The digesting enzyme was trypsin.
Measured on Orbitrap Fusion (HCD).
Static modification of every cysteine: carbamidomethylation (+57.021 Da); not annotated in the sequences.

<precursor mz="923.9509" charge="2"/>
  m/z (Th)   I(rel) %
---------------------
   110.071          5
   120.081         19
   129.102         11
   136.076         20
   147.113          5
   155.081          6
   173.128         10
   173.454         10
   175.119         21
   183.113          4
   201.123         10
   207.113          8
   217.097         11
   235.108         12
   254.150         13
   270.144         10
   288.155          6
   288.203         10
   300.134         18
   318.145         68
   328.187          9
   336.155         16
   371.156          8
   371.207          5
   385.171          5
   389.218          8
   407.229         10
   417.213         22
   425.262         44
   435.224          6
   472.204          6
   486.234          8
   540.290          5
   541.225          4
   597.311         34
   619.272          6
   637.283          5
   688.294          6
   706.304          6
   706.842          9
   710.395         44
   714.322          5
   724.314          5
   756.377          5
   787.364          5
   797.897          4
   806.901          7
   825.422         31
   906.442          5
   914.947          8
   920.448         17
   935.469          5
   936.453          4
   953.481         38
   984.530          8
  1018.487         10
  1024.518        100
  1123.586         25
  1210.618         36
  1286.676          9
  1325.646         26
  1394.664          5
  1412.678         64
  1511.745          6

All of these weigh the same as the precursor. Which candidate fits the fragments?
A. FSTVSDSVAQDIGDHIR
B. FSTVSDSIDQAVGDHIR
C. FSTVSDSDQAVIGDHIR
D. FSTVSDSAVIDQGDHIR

A.

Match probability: 0.99
Assigned peaks: 110.071 = imm H; 120.081 = imm F; 173.128 = internal-TV-CO; 175.119 = y1; 183.113 = internal-TV-H2O; 201.123 = internal-TV; 207.113 = a2; 217.097 = b2-H2O; 235.108 = b2; 270.144 = internal-STV-H2O; 288.155 = internal-STV; 288.203 = y2; 318.145 = b3-H2O; 336.155 = b3; 407.229 = a4; 417.213 = b4-H2O; 425.262 = y3; 435.224 = b4; 540.290 = y4; 597.311 = y5; 619.272 = b6-H2O; 637.283 = b6; 706.304 = b7-H2O; 706.842 = y13++; 710.395 = y6; 724.314 = b7; 756.377 = y14++; 797.897 = y15-H2O++; 806.901 = y15++; 825.422 = y7; 914.947 = prec-H2O++; 935.469 = y8-H2O; 936.453 = y8-NH3; 953.481 = y8; 1024.518 = y9; 1123.586 = y10; 1210.618 = y11; 1325.646 = y12; 1394.664 = y13-H2O; 1412.678 = y13; 1511.745 = y14